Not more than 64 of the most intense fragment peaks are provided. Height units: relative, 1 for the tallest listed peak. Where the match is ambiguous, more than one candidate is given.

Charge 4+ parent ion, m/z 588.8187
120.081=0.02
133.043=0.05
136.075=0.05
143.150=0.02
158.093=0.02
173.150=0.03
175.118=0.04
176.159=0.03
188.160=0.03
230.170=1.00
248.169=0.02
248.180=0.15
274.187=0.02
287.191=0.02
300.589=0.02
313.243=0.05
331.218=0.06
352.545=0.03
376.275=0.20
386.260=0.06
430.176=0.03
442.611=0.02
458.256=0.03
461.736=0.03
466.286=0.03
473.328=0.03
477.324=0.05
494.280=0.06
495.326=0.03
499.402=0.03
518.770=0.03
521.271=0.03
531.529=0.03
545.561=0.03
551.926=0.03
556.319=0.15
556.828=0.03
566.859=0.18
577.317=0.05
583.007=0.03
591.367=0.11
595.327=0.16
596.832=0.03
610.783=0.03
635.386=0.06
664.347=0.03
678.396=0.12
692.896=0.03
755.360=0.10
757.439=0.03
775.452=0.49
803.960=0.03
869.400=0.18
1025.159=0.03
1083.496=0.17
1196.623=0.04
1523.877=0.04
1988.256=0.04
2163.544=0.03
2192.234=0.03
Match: [TMT6plex]-TYTC[Carbamidomethyl]NVDHK[TMT6plex]PSNTK[TMT6plex] (99%)
Modified residues: a TMT 6/10/11-plex tag on the N-terminus, carbamidomethylation on C4, a TMT 6/10/11-plex tag on K9 and a TMT 6/10/11-plex tag on K14; Calculated mass: 2351.2512 Da
Labelled peaks: 376.275 y1 | 477.324 y2 | 591.367 y3 | 678.396 y4 | 775.452 y5 | 566.859 y6²⁺ | 635.386 y7²⁺ | 692.896 y8²⁺ | 331.218 b1 | 494.280 b2 | 595.327 b3 | 755.360 b4 | 869.400 b5 | 1083.496 b7 | 610.783 b8²⁺ | 757.439 y5-H2O | 577.317 b3-H2O | 466.286 a2 | 495.326 internal-HK[TMT6plex] | 133.043 imm(C(cam)) | 136.075 imm(Y) | 230.170 cleaved tag

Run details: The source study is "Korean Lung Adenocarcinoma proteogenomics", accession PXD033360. The origin of the sample is Homo sapiens. Sample details: material: lung tissue; clinical group: never-smoker lung adenocarcinoma without EGFR or ALK alteration; extract: tryptic peptides, high-pH reversed-phase fraction, global proteome; fraction: 5. The digesting enzyme was trypsin. The instrument was Q Exactive, and the fragmentation method was HCD.